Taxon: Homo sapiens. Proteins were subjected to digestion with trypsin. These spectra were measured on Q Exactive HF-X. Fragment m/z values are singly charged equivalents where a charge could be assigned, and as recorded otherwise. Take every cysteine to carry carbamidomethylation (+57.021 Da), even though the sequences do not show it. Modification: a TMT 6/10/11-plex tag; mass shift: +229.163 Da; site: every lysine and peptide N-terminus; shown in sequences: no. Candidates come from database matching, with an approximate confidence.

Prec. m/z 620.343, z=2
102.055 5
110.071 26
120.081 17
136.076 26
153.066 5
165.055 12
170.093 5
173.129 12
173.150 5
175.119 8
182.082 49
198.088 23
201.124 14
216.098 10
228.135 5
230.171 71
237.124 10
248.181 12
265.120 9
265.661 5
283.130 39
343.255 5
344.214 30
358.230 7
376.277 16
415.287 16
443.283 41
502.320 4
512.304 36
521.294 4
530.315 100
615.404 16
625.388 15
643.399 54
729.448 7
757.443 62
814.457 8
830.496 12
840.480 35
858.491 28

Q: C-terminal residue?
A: Y (tyrosine).

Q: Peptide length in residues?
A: The peptide has 9 residues.

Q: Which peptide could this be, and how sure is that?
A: NVSINTVTY (prob. 99%)

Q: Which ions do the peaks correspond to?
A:
  136.08 immonium Y
  173.13 int SI-28
  182.08 y1
  198.09 int NT-18
  201.12 int SI
  216.10 int NT
  228.14 int IN
  230.17 intact tag
  265.12 y2-18
  283.13 y2
  344.21 b1
  415.29 a2
  443.28 b2
  502.32 a3
  512.30 b3-18
  530.32 b3
  615.40 a4
  625.39 b4-18
  643.40 b4
  729.45 a5
  757.44 b5
  830.50 a6
  840.48 b6-18
  858.49 b6